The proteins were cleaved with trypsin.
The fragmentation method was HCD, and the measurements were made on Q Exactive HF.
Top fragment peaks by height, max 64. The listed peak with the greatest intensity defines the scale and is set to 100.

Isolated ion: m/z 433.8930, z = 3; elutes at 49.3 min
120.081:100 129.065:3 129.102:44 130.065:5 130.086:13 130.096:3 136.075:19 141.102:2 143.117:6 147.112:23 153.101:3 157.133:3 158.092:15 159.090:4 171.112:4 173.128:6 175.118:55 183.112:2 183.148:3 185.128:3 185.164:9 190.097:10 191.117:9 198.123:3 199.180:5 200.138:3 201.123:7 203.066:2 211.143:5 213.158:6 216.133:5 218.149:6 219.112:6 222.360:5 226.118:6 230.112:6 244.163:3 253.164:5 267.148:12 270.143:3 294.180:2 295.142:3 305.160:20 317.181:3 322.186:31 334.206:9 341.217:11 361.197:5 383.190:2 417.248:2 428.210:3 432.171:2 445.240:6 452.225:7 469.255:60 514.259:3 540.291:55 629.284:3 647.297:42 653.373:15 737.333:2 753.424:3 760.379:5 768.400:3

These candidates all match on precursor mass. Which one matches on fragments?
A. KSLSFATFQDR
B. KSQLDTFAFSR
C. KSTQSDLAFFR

Choice C (KSTQSDLAFFR).

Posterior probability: 99%
Peak identities: 120.081 imm F, 157.133 internal-LA-CO, 158.092 y1-NH3, 175.118 y1, 185.128 internal-LA, 191.117 internal-AF-CO, 198.123 b2-H2O, 203.066 internal-SD, 216.133 b2, 219.112 internal-AF, 230.112 internal-TQ, 267.148 internal-FF-CO, 295.142 internal-FF, 305.160 y2-NH3, 317.181 b3, 322.186 y2, 428.210 b4-NH3, 432.171 internal-TQSD, 445.240 b4, 452.225 y3-NH3, 469.255 y3, 514.259 b5-H2O, 540.291 y4, 629.284 b6-H2O, 647.297 b6, 653.373 y5, 760.379 b7, 768.400 y6